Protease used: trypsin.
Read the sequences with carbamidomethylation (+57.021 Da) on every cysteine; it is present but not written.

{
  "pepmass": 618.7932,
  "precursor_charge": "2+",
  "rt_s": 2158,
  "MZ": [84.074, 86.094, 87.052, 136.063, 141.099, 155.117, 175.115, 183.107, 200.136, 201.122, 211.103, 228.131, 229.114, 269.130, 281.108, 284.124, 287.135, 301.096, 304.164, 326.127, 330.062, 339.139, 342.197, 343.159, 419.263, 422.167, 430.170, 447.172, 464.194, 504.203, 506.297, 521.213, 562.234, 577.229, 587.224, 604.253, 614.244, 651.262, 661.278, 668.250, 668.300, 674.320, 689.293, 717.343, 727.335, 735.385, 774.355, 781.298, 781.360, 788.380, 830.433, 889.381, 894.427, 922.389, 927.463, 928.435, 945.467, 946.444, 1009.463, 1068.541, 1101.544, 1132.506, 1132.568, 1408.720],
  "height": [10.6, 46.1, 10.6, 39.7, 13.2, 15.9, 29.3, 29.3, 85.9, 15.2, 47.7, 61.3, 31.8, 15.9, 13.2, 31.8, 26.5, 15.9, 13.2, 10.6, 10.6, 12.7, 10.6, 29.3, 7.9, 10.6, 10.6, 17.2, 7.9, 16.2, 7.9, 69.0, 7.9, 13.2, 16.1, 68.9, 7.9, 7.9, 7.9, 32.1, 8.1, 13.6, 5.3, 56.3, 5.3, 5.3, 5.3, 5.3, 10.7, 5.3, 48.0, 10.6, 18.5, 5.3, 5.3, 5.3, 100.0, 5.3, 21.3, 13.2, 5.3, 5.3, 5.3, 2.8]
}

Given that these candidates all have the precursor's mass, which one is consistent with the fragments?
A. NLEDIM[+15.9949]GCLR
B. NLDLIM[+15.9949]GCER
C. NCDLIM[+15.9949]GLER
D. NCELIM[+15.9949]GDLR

Choose B, NLDLIM[+15.9949]GCER.

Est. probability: 0.99
Fragment annotation:
- immonium L/I, 86.094
- a(1), 87.052
- y(1), 175.115
- a(2), 200.136
- b(2)-NH3, 211.103
- b(2), 228.131
- y(2)-NH3, 287.135
- y(2), 304.164
- b(3)-NH3, 326.127
- b(3), 343.159
- y(3)-NH3, 447.172
- y(3), 464.194
- y(4)-NH3, 504.203
- y(4), 521.213
- y(5)-CH4SO, 604.253
- y(5), 668.250
- y(6)-CH4SO, 717.343
- y(6), 781.360
- y(7)-CH4SO, 830.433
- y(7), 894.427
- y(8), 1009.463